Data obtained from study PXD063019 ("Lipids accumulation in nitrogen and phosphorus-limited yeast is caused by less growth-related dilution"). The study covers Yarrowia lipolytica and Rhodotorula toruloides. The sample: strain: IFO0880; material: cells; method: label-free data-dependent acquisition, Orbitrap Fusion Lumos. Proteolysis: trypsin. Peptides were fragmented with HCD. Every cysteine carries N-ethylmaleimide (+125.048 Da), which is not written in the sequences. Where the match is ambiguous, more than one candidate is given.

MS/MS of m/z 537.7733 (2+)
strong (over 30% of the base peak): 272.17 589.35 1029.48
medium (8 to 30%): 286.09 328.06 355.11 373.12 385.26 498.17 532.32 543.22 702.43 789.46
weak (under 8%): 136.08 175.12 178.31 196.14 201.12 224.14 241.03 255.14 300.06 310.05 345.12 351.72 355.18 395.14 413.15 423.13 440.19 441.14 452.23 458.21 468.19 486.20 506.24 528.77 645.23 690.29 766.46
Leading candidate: CGSLGFLPR [0.99]
Modified residues: only the fixed ones
Mass error: -0.7 ppm
Matched intensity: 65%
Backbone bonds with an ion: 7 of 8
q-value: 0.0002
Measured neutral mass: 1073.532 Da
Order not fixed by the main ion series: C1-G2
Interpreted peaks:
  175.12 y1
  272.17 y2
  385.26 y3
  532.32 y4
  589.35 y5
  702.43 y6
  351.72 y6++
  789.46 y7
  286.09 b2
  373.12 b3
  486.20 b4
  543.22 b5
  690.29 b6
  255.14 y2-NH3
  355.11 b3-H2O
  468.19 b4-H2O
  345.12 a3
  458.21 a4
  528.77 prec-H2O++
  201.12 internal SL